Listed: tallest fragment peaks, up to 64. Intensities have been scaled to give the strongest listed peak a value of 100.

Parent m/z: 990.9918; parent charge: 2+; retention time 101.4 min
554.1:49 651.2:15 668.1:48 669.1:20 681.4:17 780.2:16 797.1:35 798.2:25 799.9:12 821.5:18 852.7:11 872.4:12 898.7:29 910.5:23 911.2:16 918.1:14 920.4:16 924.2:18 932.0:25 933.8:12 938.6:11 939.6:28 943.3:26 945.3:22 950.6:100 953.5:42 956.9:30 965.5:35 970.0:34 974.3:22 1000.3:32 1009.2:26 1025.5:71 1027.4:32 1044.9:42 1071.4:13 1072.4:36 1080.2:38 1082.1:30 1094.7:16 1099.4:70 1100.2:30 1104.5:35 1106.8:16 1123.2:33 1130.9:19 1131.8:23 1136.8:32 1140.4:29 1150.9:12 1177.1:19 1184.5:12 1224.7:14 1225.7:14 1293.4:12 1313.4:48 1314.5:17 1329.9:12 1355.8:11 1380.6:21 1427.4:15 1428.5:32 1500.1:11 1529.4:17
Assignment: SDVLN[+0.9840]ALEEVIENPFYK
Estimated probability: 30%
Other candidates: none found
Peak assignments:
y4	554.1
y5	668.1
y6	797.1
y7	910.5
y8	1009.2
y11	1380.6
b10	1071.4
b11	1184.5
b12	1313.4
b13	1427.4
y5-NH3	651.2
y6-NH3	780.2
y5 iso1	669.1
b12 iso1	1314.5

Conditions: Recorded for this sample: material: liver. The proteins had been digested by trypsin. Precursors were fragmented using CID. Fragment m/z values are accurate only to about 0.5.